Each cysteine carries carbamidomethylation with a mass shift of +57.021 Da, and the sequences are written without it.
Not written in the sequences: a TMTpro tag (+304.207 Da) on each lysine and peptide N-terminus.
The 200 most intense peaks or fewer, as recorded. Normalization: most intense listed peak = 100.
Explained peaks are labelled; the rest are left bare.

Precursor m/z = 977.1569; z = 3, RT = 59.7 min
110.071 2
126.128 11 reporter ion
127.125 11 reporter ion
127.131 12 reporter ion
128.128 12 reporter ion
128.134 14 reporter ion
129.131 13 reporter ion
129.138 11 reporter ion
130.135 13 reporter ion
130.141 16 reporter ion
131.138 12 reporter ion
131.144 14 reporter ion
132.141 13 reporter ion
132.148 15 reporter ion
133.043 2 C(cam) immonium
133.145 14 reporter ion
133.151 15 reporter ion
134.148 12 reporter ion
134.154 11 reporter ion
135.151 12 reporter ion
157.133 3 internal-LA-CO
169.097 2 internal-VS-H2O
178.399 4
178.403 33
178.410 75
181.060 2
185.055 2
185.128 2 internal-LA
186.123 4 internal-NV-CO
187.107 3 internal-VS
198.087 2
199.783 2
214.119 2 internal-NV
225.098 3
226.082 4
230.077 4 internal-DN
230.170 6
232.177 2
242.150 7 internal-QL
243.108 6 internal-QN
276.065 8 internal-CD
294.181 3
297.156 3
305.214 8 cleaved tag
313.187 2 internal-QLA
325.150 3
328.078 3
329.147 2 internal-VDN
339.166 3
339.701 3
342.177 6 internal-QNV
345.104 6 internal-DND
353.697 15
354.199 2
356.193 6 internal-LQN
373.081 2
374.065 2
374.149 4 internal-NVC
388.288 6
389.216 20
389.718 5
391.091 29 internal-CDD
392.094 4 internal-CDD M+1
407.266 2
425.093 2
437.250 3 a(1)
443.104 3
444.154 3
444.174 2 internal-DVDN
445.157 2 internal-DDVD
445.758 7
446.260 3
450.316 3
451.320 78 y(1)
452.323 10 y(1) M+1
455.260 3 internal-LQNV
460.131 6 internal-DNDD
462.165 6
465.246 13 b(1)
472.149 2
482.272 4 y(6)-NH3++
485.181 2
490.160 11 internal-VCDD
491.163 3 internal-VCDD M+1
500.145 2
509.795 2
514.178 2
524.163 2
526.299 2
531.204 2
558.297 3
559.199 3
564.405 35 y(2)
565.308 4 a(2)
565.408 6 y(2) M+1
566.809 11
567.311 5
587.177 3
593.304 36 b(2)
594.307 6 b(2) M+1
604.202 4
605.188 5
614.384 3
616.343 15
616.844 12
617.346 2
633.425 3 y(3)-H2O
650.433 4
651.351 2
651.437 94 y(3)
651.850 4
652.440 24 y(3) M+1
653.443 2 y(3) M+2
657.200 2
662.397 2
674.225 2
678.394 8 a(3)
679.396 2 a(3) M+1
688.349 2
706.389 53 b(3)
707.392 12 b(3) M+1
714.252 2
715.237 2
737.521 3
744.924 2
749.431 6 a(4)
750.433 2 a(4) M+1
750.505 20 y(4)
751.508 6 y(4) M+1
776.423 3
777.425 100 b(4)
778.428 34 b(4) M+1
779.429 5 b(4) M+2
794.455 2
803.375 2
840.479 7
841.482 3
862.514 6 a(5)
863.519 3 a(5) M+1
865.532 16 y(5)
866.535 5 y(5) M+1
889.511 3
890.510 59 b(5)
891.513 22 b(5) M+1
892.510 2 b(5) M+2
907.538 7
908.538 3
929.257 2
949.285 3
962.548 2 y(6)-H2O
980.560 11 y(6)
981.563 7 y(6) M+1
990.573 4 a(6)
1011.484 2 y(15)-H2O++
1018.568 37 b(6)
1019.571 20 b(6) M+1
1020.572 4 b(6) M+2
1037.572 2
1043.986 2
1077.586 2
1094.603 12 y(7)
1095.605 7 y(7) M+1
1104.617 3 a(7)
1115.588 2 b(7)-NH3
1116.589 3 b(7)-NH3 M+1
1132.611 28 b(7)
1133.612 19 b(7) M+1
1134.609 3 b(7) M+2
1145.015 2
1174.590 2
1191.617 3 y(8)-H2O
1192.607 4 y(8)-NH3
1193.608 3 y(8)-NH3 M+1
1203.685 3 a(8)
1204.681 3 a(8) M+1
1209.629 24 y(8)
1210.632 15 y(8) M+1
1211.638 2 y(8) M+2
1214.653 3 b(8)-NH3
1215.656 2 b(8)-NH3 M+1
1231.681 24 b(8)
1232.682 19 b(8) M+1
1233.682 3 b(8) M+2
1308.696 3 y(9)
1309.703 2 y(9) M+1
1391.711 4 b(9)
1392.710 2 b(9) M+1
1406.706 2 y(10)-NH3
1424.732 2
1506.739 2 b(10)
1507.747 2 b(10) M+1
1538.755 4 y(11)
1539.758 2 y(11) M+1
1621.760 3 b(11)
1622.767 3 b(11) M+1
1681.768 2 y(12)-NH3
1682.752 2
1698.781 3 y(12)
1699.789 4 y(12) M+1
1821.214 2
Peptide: CQLALQNVCDDVDNDDVSLK, very high, 99%
Modified residues: only the fixed ones | Chemical formula: C109[13C]14H203N29[15N]4O44S2 | Backbone bonds with an ion: 19 of 19 | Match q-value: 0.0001 | From protein: Alpha-ketoglutarate-dependent dioxygenase FTO (FTO, Q9C0B1) | Residues: 338-357 | Precursor neutral mass: 2928.449 Da | Residues the ladder does not order: none

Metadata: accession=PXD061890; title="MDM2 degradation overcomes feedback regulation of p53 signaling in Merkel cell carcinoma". Sample: Homo sapiens. Digestion was done with trypsin. Data were collected with HCD fragmentation on Orbitrap Fusion Lumos.